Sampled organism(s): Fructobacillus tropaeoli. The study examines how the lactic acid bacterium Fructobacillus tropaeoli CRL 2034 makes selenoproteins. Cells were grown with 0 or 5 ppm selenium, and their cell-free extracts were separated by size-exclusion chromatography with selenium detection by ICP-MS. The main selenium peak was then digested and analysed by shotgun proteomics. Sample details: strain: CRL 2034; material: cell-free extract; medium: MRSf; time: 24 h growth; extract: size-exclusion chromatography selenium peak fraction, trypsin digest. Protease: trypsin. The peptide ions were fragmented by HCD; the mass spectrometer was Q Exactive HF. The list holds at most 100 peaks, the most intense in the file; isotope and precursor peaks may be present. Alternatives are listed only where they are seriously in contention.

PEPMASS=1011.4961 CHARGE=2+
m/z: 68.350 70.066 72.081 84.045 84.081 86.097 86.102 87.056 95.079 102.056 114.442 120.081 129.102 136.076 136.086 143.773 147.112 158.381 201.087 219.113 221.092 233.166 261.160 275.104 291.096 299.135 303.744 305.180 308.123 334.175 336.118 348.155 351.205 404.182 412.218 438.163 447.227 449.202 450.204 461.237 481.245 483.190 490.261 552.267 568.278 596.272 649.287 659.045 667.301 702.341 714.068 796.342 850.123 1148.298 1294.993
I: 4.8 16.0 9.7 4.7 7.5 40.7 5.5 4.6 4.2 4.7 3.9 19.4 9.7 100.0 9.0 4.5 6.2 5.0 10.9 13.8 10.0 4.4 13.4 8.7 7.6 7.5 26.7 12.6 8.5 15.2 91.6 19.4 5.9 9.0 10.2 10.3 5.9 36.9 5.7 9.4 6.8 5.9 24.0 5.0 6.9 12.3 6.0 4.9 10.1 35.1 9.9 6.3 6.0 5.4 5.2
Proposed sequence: DGYLFAELPSNLPDGQGTK
P(correct): 99%
Modifications: none
Elemental formula: C90H136N22O31
Error: +1.7 ppm
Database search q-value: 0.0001
Protein: Peptidase T (pepT, A0ABN9YQ02)
Taxon: Fructobacillus tropaeoli
Measured neutral mass: 2020.978 Da
Residues the ladder does not order: D1-Y3, L8-L12, P13-D14, G15-Q16, G17-T18
Peak identities: 70.066 [P immonium]; 84.045 [E-18 immonium]; 84.081 [K-17 immonium]; 86.097 [L/I immonium]; 87.056 [N immonium]; 102.056 [E immonium]; 120.081 [F immonium]; 129.102 [y_1-18]; 136.076 [Y immonium]; 147.112 [y_1]; 201.087 [int(AE)]; 219.113 [int(FA)]; 221.092 [int(GY)]; 233.166 [int(LF-28)]; 261.160 [int(LF)]; 299.135 [int(PSN)]; 305.180 [y_3]; 308.123 [a_3]; 334.175 [int(GYL)]; 336.118 [b_3]; 348.155 [int(FAE)]; 412.218 [int(LPSN)]; 449.202 [b_4]; 450.204 [b_4 iso1]; 461.237 [int(LFAE)]; 481.245 [int(GYLF)]; 490.261 [y_5]; 568.278 [a_5]; 596.272 [b_5]; 667.301 [b_6]; 702.341 [y_7]; 796.342 [b_7]